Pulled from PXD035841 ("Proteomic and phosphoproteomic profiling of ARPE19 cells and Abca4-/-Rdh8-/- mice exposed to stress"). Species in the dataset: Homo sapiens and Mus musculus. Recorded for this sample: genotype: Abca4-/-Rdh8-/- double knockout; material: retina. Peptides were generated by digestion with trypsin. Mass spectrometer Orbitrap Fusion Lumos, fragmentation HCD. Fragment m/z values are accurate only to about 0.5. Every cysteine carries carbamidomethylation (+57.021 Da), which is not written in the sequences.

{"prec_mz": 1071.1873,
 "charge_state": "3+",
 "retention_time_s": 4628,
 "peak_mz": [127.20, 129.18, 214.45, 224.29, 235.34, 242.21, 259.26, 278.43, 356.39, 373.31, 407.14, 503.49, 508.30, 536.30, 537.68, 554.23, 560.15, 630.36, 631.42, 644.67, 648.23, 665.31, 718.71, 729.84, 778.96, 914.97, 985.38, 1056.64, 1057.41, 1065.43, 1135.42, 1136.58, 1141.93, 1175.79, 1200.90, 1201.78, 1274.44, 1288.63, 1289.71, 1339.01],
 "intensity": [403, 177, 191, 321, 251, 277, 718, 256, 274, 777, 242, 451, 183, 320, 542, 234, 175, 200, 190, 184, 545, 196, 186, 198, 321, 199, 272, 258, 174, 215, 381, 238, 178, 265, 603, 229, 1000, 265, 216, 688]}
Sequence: SK[Carbamyl]NYEFMWNPHLGYILTCPSNLGTGLR, probability 40%
Measured neutral mass: 3210.540 Da
Annotation: 503.49 [y5]; 1175.79 [y11]; 1288.63 [y12]; 1135.42 [y20++]; 1200.90 [y21++]; 1274.44 [y22++]; 1339.01 [y23++]; 259.26 [b2]; 373.31 [b3]; 536.30 [b4]; 665.31 [b5]; 407.14 [b6++]; 1056.64 [y10-H2O]; 242.21 [b2-NH3]; 356.39 [b3-NH3]; 508.30 [a4]; 985.38 [y18++ or y25+++]; 1065.43 [prec-H2O+++]; 1289.71 [y12 isotope]